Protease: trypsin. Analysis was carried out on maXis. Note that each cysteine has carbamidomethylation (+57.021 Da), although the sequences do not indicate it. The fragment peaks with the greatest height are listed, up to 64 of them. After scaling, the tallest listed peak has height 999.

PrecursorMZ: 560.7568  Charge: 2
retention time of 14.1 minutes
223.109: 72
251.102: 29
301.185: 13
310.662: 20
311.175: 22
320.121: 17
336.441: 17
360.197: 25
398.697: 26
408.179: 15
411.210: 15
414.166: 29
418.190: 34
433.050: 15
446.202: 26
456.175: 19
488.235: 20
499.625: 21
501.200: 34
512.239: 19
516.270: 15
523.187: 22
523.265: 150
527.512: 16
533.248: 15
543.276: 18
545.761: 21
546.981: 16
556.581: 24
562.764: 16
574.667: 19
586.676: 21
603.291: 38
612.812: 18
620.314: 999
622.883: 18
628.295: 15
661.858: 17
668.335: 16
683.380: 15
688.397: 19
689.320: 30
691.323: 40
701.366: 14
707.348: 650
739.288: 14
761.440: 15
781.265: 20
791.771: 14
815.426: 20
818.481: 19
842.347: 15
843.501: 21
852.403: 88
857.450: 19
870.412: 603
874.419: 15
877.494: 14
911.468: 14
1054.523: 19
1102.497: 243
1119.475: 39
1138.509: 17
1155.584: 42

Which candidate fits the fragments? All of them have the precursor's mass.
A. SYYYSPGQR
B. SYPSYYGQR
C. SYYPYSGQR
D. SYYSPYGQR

Answer: D

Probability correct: 0.99
Matched peaks:
* 223.109 = a2+
* 251.102 = b2+
* 310.662 = y5++
* 360.197 = y3+
* 414.166 = b3+
* 446.202 = int(PYGQ)
* 501.200 = b4+
* 523.265 = y4+
* 603.291 = y5-NH3+
* 620.314 = y5+
* 707.348 = y6+
* 852.403 = y7-H2O+
* 870.412 = y7+